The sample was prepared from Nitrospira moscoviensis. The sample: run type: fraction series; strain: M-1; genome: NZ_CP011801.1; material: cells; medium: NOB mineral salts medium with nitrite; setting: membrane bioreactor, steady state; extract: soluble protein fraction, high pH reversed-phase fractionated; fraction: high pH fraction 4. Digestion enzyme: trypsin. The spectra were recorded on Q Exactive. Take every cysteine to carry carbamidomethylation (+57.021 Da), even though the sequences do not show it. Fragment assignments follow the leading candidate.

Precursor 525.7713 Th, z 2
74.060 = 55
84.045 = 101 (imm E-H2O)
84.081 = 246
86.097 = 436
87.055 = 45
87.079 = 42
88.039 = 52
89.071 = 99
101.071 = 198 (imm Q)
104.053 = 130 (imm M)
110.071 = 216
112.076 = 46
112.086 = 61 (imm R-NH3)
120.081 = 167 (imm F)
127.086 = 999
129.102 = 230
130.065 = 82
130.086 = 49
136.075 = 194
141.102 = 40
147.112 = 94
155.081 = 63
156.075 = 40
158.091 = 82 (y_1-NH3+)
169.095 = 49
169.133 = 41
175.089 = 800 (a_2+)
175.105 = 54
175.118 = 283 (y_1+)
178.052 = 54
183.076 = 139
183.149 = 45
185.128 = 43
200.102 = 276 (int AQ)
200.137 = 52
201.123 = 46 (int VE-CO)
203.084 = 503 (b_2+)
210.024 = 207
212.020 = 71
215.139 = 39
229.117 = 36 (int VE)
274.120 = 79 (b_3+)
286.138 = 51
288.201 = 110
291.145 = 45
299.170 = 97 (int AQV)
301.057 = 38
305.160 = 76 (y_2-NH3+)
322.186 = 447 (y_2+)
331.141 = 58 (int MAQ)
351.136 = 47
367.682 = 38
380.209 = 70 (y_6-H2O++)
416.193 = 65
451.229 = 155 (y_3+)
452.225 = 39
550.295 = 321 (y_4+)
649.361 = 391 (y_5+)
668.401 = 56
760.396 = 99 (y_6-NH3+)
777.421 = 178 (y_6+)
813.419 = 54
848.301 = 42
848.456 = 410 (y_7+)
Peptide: AMAQVVEFR, confident
Modified residues: none
Molecular formula: C46H75N13O13S
Calculated monoisotopic mass: 1049.5328 Da
Cleavages seen: 7 of 8
Protein match: Octaprenyl-diphosphate synthase (ispB, A0A0K2GGN4)
Protein's organism: Nitrospira moscoviensis
Residues whose order the peaks leave open: A1-M2